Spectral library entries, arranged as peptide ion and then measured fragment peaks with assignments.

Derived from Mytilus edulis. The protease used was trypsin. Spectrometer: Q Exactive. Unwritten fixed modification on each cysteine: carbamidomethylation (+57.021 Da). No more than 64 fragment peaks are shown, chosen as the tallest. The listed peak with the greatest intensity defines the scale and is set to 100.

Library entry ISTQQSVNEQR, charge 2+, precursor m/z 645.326
101.071	20	imm Q
110.071	4	?
116.070	4	?
119.081	11	?
129.066	4	?
129.102	12	?
133.043	4	?
147.113	3	?
155.117	6	?
158.092	4	y1-NH3
161.092	3	internal ST-CO
171.076	9	internal ST-H2O
173.128	13	a2
175.119	20	y1
183.112	9	b2-H2O
189.086	5	internal ST
195.076	5	?
201.123	16	b2
212.103	12	internal TQ-H2O
230.113	21	internal TQ
239.112	4	?
240.098	9	?
244.165	7	?
257.124	7	internal QQ
266.148	4	?
283.178	3	?
284.159	9	b3-H2O
286.149	5	y2-NH3
299.135	4	internal STQ-H2O
301.186	4	?
303.177	31	y2
317.144	3	internal STQ
319.197	5	?
327.129	5	?
340.160	3	?
358.171	5	y6-NH3++
412.220	3	b4-H2O
430.229	4	b4
432.218	10	y3
445.203	3	internal STQQ
477.227	4	?
485.737	15	y8-H2O++
497.714	5	?
529.240	10	y4-NH3
536.258	5	y9-H2O++
542.283	6	?
546.263	45	y4
574.279	4	?
715.333	4	y6-NH3
732.361	100	y6
824.385	4	?
842.407	11	y7-H2O
843.397	24	y7-NH3
860.420	83	y7
954.426	4	?
971.450	21	y8-NH3
988.480	22	y8
1048.473	7	?
1059.546	3	?
1072.492	4	y9-NH3
1089.526	20	y9
1158.536	5	?
1159.535	5	y10-NH3
1176.557	28	y10
Confidence: 99%

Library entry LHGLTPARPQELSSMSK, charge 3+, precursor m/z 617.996
129.066	23	?
129.102	46	y1-H2O
130.086	21	y1-NH3
147.113	24	y1
166.061	33	?
171.112	5	?
178.134	21	?
187.071	20	?
195.087	13	?
197.128	9	?
199.107	5	?
215.138	12	?
216.134	11	y2-H2O
217.081	9	?
223.155	34	a2
234.123	40	?
234.144	34	y2
243.133	5	?
251.150	90	b2
258.107	49	?
258.143	12	?
259.091	9	?
276.154	9	?
290.159	10	b3-H2O
308.171	36	b3
325.190	5	?
365.185	14	y3
389.238	12	?
452.216	11	y4
475.165	15	?
518.281	10	?
539.247	8	y5
574.298	11	?
580.302	38	y16+++
580.634	45	y16+++ iso1
588.252	12	?
600.826	8	b11++
606.317	23	?
644.343	8	?
647.326	19	?
665.843	31	y12++
678.849	16	?
687.856	9	?
716.362	25	y13++
717.375	5	?
717.883	8	?
772.900	13	y14++
776.364	21	?
792.419	10	y15-H2O++
792.904	10	y15-NH3++
801.417	100	y15++
863.397	91	?
948.485	9	?
950.498	15	?
976.483	36	?
1006.493	15	y9
1163.572	5	?
1209.650	5	?
1219.640	13	?
1237.653	21	?
1330.680	14	y12
1340.694	20	?
1368.696	14	?
1427.739	8	?
Confidence: 99%

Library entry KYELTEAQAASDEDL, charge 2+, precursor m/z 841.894
129.102	76	?
132.101	24	y1
136.075	53	imm Y
141.102	12	?
147.112	12	?
181.060	11	?
186.122	60	?
200.102	21	?
201.122	21	?
203.066	59	?
213.085	16	?
214.118	58	?
217.081	15	?
228.133	12	?
245.075	61	?
247.127	53	y2
256.093	11	?
271.139	13	internal AQA
282.180	13	?
311.134	16	?
314.098	18	internal SDE-H2O
326.168	12	?
327.202	46	?
332.107	54	internal SDE
342.091	17	internal DED-H2O
360.102	52	internal DED
403.145	13	internal ASDE
418.214	13	b7++
421.207	24	b3
447.132	64	internal SDED
497.279	17	?
517.757	15	b9++
518.170	21	?
534.290	14	b4
535.286	12	?
589.206	15	?
617.327	14	b5-H2O
622.564	13	?
635.333	16	b5
637.293	14	?
649.267	14	y6
672.320	16	?
746.371	17	b6-H2O
762.392	13	?
764.380	65	b6
769.376	20	?
810.425	13	?
817.411	15	b7-H2O
835.409	73	b7
850.386	38	?
907.417	60	?
937.406	22	?
963.479	100	b8
978.440	18	?
1016.508	16	b9-H2O
1034.511	74	b9
1065.481	45	?
1088.527	17	b10-NH3
1105.546	66	b10
1176.513	42	?
1193.580	15	?
1307.603	20	b12
1356.592	21	?
1551.693	15	b14
Confidence: 99%

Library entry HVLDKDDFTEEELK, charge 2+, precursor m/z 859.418
120.081	5	imm F
129.102	14	y1-H2O
130.086	7	y1-NH3
138.066	6	?
147.112	14	y1
164.118	18	?
192.113	5	?
209.139	100	a2
231.096	4	internal TE
237.134	77	b2
241.081	4	internal EE-H2O
242.185	3	y2-H2O
244.128	3	internal DK
259.091	5	internal EE
260.196	17	y2
332.207	33	b3-H2O
350.217	12	b3
371.228	8	y3-H2O
388.132	3	internal EEE
389.237	5	y3
465.245	16	b4
472.240	3	internal LDKD
518.284	9	y4
593.338	4	b5
601.280	3	?
647.325	6	y5
656.798	3	b11-NH3++
665.297	5	b11++
708.361	3	b6
729.825	5	b12++
730.323	6	b12++ iso1
734.333	3	?
748.375	9	y6
790.877	6	y13++
791.388	6	?
823.385	7	b7
850.407	4	precursor-H2O++
850.923	5	?
895.439	12	y7
964.425	4	?
970.461	4	b8
1010.471	11	y8
1071.514	3	b9
1075.454	3	?
1093.467	4	?
1107.481	3	y9-H2O
1109.434	4	?
1125.495	16	y9
1200.551	4	b10
1222.504	11	?
1253.582	16	y10
1329.595	5	b11
1335.584	6	?
1336.584	6	?
1368.617	15	y11
1369.619	18	y11 iso1
1458.638	10	b12
1463.700	5	y12-H2O
1464.696	5	y12-NH3
1481.697	56	y12
1482.699	57	y12 iso1
1571.729	3	b13
1580.766	4	y13
1581.765	9	?
Confidence: 99%